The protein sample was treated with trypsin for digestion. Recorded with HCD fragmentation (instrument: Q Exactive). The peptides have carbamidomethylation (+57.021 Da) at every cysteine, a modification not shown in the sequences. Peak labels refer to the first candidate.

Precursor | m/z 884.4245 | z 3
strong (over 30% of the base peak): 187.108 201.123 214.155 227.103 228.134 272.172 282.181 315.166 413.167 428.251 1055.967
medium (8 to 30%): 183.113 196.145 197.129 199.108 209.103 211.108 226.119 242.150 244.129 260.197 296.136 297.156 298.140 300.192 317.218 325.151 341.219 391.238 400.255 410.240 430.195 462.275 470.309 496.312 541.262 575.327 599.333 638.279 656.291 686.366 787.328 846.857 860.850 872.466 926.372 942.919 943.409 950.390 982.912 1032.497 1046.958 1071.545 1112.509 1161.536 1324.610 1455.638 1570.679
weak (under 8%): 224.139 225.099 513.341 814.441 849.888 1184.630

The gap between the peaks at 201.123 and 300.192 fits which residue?
Spacing 99.069 -> valine (V), residue mass 99.068.

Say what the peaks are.
mz,ion
260.197,y(2) +LK
391.238,y(3) +M
462.275,y(4) +A
599.333,y(5) +H
686.366,y(6) +S
872.466,y(8) +SV
1032.497,y(9) +C
1161.536,y(10) +E
1324.610,y(11) +Y
1455.638,y(12) +M
1570.679,y(13) +D
849.888,y(14)²⁺ +K
942.919,y(16)²⁺ +AD
1055.967,y(18)²⁺ +PE
1112.509,y(19)²⁺ +I
201.123,b(2) +IS
300.192,b(3) +V
428.251,b(4) +Q
1046.958,y(18)-H2O²⁺
183.113,b(2)-H2O
282.181,b(3)-H2O
410.240,b(4)-H2O
400.255,a(4)
296.136,int(SHA)
297.156,int(SVQ-H2O)
298.140,int(PEA)
315.166,int(SVQ)
341.219,int(VQI)
413.167,int(PEAD)
430.195,int(ADKD)
541.262,int(PEADK)
656.291,int(PEADKD)

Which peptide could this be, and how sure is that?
{"ISVQIPEADKDMYECSVSHAMLK": 0.99}

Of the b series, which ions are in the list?
b2, b3 and b4.

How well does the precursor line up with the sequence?
Error in ppm: +2.9 (calculated m/z 884.4220).

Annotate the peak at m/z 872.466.
For m/z 872.466, the assignment is y(8): the last 8 residues (SVSHAMLK), charge 1+.